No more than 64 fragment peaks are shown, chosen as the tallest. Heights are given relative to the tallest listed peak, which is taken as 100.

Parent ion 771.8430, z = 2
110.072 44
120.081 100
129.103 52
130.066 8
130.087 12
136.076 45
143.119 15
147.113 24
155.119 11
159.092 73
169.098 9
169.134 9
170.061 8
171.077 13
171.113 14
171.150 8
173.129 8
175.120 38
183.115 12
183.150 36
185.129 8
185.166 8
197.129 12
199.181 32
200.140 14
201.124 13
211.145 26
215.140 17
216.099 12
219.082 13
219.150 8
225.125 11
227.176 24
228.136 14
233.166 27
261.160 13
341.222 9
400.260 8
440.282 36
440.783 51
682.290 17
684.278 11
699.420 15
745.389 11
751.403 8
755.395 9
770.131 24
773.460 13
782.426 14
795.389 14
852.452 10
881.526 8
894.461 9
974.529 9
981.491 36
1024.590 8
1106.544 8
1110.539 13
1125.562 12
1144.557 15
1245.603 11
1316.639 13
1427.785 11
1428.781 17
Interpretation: DMWEETSFQLEK - 90%
PTMs: none | Formula: C68H99N15O24S | Theoretical neutral mass: 1541.6708 Da | Mass error: +0.4 ppm | Matched intensity: 28% | Measured neutral mass: 1541.671 Da | Residues the ladder does not order: D1-W3, S7-E11
Fragment annotation:
120.081: imm F
129.103: y1-H2O
130.087: y1-NH3
147.113: y1
159.092: imm W
219.082: a2
751.403: y6
852.452: y7
981.491: y8
1110.539: y9

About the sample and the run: The enzyme used for digestion was trypsin. The experiment used HCD for fragmentation.